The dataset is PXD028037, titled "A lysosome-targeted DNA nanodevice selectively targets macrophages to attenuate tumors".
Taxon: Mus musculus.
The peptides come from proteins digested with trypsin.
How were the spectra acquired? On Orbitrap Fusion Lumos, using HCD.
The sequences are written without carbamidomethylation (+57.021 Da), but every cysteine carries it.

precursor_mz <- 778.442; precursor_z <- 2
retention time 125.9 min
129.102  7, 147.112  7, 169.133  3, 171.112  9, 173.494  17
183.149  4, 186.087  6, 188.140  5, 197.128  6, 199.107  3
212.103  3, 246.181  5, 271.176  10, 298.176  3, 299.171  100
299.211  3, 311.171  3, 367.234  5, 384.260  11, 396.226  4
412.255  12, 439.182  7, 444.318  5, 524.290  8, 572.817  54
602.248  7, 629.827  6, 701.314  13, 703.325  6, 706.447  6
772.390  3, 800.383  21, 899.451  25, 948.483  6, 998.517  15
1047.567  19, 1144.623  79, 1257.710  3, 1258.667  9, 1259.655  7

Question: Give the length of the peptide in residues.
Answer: Residue count: 14.

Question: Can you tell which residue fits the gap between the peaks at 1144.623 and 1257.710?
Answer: It works out to 113.087, which fits leucine or isoleucine (L/I) (residue mass 113.084).

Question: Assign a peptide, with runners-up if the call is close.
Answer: LGQLPPEDYVVVVK, probability 99%

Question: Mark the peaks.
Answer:
129.102,y1-H2O+
147.112,y1+
171.112,b2+
186.087,int(GQ)
246.181,y2+
271.176,a3+
299.171,b3+
384.260,a4+
396.226,int(GQLP)
412.255,b4+
439.182,int(PPED)
444.318,y4+
524.290,y9++
572.817,y10++
602.248,int(PPEDY)
701.314,int(PPEDYV)
703.325,int(PEDYVV)
706.447,y6+
1047.567,y9+
1144.623,y10+
1257.710,y11+

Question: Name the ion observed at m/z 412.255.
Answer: That's b4+ at m/z 412.255, in other words the first 4 residues (LGQL), charge 1+.